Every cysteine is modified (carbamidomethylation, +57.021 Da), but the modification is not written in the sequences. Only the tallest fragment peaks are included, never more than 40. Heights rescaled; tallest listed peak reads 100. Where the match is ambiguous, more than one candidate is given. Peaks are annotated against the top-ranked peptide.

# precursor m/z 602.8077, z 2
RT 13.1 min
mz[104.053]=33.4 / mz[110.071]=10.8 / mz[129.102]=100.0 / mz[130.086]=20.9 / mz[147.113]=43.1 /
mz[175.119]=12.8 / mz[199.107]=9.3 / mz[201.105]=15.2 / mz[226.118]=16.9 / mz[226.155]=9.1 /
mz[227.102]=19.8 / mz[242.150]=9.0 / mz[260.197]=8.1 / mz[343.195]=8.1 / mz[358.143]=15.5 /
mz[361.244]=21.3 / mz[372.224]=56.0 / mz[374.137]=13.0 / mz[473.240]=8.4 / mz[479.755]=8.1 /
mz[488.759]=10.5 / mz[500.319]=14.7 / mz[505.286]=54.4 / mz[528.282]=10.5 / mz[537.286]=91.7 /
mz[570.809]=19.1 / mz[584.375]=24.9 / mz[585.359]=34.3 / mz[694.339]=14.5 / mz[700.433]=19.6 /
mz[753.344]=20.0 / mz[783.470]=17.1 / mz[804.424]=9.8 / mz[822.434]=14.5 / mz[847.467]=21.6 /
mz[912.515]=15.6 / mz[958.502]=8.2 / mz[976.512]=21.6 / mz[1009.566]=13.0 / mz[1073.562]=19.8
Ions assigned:
Imm-M	104.053
y1-H2O+	129.102
y1-NH3+	130.086
y1+	147.113
int PE-CO	199.107
a2+	201.105
int PQ	226.118
int KP	226.155
int PE	227.102
b3+	358.143
y3+	372.224
int PEM(ox)	374.137
y8-H2O++	479.755
y8++	488.759
y4+	500.319
y9-CH4SO++	505.286
y9-H2O++	528.282
y9++	537.286
precursor-CH4SO++	570.809
y6+	700.433
y7-CH4SO+	783.470
y7+	847.467
y8-CH4SO+	912.515
y8-H2O+	958.502
y8+	976.512
y9-CH4SO+	1009.566
y9+	1073.562
Candidates:
#1 MPEM(ox)SIKPQK - confident
Chemical formula: C51H89N13O16S2
Precursor mass error: +1.4 ppm
Intensity explained: 78%
Precursor neutral mass: 1203.601 Da

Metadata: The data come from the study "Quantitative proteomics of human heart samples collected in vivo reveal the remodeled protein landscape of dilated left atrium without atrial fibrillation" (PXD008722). Species of origin: Homo sapiens. Experimental condition: material: right atrium biopsy; clinical group: mitral valve regurgitation; fraction: 12. For digestion, trypsin was used. Spectra from Q Exactive, fragmentation method HCD.